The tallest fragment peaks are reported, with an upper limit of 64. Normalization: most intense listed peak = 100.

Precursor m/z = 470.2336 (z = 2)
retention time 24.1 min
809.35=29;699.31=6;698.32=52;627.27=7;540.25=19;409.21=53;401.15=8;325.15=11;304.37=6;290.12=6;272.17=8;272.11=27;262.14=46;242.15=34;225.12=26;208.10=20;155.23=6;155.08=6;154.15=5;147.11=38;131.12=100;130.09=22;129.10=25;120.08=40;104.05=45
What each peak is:
m/z 147.11: y1
m/z 262.14: y2
m/z 409.21: y3
m/z 540.25: y4
m/z 627.27: y5
m/z 698.32: y6
m/z 242.15: b2
m/z 129.10: y1-H2O
m/z 130.09: y1-NH3
m/z 809.35: y7-NH3
m/z 225.12: b2-NH3
m/z 272.11: int. ASM-H2O
m/z 290.12: int. ASM
m/z 104.05: imm. M
m/z 120.08: imm. F
Candidates:
- LQASMFDK, firm, 99%
Mods: none
Explained intensity: 73%
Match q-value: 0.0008

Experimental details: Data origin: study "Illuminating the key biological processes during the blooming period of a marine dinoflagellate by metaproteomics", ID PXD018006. Material from Prorocentrum donghaiense was analysed. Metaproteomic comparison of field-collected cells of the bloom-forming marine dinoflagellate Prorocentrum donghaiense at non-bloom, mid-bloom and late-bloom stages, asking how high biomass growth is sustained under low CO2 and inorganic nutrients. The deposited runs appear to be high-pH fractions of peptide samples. For digestion, trypsin was used. Measured on Q Exactive HF (HCD).